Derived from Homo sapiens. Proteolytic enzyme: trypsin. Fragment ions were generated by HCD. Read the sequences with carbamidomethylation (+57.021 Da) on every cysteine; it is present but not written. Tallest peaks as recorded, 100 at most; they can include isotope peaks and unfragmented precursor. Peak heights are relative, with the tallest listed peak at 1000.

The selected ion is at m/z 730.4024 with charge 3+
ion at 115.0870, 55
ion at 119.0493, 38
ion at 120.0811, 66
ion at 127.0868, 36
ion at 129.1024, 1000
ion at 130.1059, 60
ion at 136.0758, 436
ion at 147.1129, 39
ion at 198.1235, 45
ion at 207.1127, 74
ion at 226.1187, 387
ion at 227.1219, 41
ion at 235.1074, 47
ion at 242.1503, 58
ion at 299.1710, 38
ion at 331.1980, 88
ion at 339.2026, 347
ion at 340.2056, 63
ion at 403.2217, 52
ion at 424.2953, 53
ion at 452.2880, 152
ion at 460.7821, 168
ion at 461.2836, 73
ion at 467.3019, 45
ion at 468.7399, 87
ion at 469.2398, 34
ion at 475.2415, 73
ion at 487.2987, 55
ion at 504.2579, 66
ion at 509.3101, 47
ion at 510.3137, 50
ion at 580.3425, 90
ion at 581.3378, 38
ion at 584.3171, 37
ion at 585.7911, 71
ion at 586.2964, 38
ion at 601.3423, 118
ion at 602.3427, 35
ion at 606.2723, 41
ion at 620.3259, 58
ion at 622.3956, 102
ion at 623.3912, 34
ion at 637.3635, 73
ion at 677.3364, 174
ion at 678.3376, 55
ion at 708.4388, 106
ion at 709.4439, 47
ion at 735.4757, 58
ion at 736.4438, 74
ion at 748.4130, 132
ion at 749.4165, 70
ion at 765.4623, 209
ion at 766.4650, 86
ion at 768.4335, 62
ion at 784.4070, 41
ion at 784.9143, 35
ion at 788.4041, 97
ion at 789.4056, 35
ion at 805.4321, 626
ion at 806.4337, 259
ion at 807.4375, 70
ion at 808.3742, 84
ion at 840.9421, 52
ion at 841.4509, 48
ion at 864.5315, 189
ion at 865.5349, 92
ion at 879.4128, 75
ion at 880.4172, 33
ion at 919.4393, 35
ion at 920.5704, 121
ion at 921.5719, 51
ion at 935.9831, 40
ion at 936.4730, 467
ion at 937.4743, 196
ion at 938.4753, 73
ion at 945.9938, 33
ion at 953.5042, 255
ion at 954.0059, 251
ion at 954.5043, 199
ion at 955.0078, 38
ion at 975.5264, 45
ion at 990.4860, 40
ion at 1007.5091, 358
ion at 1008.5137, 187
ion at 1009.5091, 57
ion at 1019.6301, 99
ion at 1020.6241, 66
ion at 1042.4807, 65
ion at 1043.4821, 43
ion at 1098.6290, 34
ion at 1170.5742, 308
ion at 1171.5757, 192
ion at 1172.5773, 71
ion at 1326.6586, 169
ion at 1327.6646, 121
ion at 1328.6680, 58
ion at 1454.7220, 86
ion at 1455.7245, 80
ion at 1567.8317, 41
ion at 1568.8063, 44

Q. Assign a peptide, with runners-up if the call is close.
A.
* [Acetyl]-LKPQLLQGVYAMGFNRPSK (99%)

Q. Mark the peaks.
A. 120.0811 = Imm-F | 129.1024 = y1-H2O | 130.1059 = y1-H2O iso1 | 136.0758 = Imm-Y | 147.1129 = y1 | 198.1235 = int(PQ-CO) | 207.1127 = int(YA-CO) | 226.1187 = int(PQ) | 227.1219 = int(PQ) iso1 | 235.1074 = int(YA) | 242.1503 = int(QL) | 299.1710 = int(LQG) | 331.1980 = y3 | 339.2026 = int(PQL) | 340.2056 = int(PQL) iso1 | 403.2217 = y7^2 | 452.2880 = int(PQLL) | 460.7821 = b8^2 | 461.2836 = b8^2 iso1 | 468.7399 = y8^2 | 469.2398 = y8^2 iso1 | 475.2415 = int(GFNR) | 487.2987 = y4 | 504.2579 = y9^2 | 509.3101 = b4 | 510.3137 = b9^2 | 580.3425 = int(PQLLQ) | 584.3171 = y5-NH3 | 585.7911 = y10^2 | 586.2964 = y10^2 iso1 | 601.3423 = y5 | 602.3427 = y5 iso1 | 622.3956 = b5 | 637.3635 = int(PQLLQG) | 735.4757 = b6 | 748.4130 = y6 | 749.4165 = y6 iso1 | 784.4070 = y14^2 | 784.9143 = y14^2 iso1 | 788.4041 = y7-NH3 | 789.4056 = y7-NH3 iso1 | 805.4321 = y7 | 806.4337 = y7 iso1 | 807.4375 = y7 iso2 | 840.9421 = y15^2 | 841.4509 = y15^2 iso1 | 919.4393 = y8-NH3 | 936.4730 = y8 | 937.4743 = y8 iso1 | 938.4753 = y8 iso2 | 953.5042 = y17^2 | 954.0059 = y17^2 iso1 | 954.5043 = y17^2 iso2 | 955.0078 = y17^2 iso3 | 990.4860 = y9-NH3 | 1007.5091 = y9 | 1008.5137 = y9 iso1 | 1009.5091 = y9 iso2 | 1019.6301 = b9 | 1170.5742 = y10 | 1171.5757 = y10 iso1 | 1172.5773 = y10 iso2 | 1326.6586 = y12 | 1327.6646 = y12 iso1 | 1328.6680 = y12 iso2 | 1454.7220 = y13 | 1455.7245 = y13 iso1

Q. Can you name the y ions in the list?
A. y1, y3, y4, y5, y6, y7, y8, y9, y10, y12, y13, y14, y15 and y17.

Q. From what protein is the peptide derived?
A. ATP-dependent RNA helicase DDX19A (DDX19A, Q9NUU7), residues 98 to 116 (shared; other genes: 1).

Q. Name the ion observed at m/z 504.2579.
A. For m/z 504.2579, the assignment is y9^2: the last 9 residues (AMGFNRPSK), charge 2+.